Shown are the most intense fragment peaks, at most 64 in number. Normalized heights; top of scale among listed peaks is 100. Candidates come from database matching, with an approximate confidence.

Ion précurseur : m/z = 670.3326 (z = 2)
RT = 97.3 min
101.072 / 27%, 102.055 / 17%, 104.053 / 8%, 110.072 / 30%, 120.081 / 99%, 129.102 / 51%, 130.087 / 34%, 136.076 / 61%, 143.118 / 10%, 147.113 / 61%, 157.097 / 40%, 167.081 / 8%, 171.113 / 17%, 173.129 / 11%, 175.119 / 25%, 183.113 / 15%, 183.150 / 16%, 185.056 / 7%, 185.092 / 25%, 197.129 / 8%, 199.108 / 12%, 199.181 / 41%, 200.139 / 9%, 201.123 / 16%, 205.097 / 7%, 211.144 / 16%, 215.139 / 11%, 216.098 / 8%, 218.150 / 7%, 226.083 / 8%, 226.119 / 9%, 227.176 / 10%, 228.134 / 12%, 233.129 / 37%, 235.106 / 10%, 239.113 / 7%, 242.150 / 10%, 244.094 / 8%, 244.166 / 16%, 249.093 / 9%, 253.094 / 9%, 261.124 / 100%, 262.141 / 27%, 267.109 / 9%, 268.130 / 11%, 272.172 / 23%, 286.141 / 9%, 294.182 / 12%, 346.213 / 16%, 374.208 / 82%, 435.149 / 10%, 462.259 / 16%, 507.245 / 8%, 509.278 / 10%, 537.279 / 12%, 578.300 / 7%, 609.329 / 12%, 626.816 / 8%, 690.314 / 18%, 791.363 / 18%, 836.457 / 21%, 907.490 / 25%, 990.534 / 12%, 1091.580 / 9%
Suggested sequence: SPTM[+15.9949]AGGLFSIDK, almost certain, 99%
Modified residues: oxidation on M4 | Elemental formula: C58H94N14O20S | Calculated mass: 1338.6490 Da | Backbone bonds with an ion: 9 of 12 | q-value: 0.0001 | Source protein: Polypeptide N-acetylgalactosaminyltransferase 5 (gly-5, Q95ZJ1) | Species: Caenorhabditis elegans | Neutral mass: 1338.651 Da
Peak identities:
101.072 / 27% = n/a, 102.055 / 17% = n/a, 104.053 / 8% = imm M, 110.072 / 30% = n/a, 120.081 / 99% = imm F, 129.102 / 51% = y1-H2O, 130.087 / 34% = y1-NH3, 136.076 / 61% = n/a, 143.118 / 10% = n/a, 147.113 / 61% = y1, 157.097 / 40% = a2, 167.081 / 8% = b2-H2O, 171.113 / 17% = n/a, 173.129 / 11% = n/a, 175.119 / 25% = n/a, 183.113 / 15% = n/a, 183.150 / 16% = n/a, 185.056 / 7% = n/a, 185.092 / 25% = b2, 197.129 / 8% = n/a, 199.108 / 12% = n/a, 199.181 / 41% = n/a, 200.139 / 9% = n/a, 201.123 / 16% = n/a, 205.097 / 7% = n/a, 211.144 / 16% = n/a, 215.139 / 11% = n/a, 216.098 / 8% = n/a, 218.150 / 7% = n/a, 226.083 / 8% = n/a, 226.119 / 9% = n/a, 227.176 / 10% = n/a, 228.134 / 12% = internal GGL, 233.129 / 37% = n/a, 235.106 / 10% = n/a, 239.113 / 7% = n/a, 242.150 / 10% = n/a, 244.094 / 8% = n/a, 244.166 / 16% = n/a, 249.093 / 9% = n/a, 253.094 / 9% = n/a, 261.124 / 100% = n/a, 262.141 / 27% = y2, 267.109 / 9% = n/a, 268.130 / 11% = b3-H2O, 272.172 / 23% = n/a, 286.141 / 9% = b3, 294.182 / 12% = n/a, 346.213 / 16% = n/a, 374.208 / 82% = n/a, 435.149 / 10% = n/a, 462.259 / 16% = y4, 507.245 / 8% = n/a, 509.278 / 10% = n/a, 537.279 / 12% = n/a, 578.300 / 7% = y11²⁺, 609.329 / 12% = y5, 626.816 / 8% = y12²⁺, 690.314 / 18% = n/a, 791.363 / 18% = n/a, 836.457 / 21% = y8, 907.490 / 25% = y9, 990.534 / 12% = y10-CH4SO, 1091.580 / 9% = y11-CH4SO

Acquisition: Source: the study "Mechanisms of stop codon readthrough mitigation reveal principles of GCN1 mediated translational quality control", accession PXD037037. Species in the dataset: Caenorhabditis elegans and Homo sapiens. The protein sample was treated with trypsin for digestion. Acquisition details: instrument Q Exactive HF, fragmentation HCD.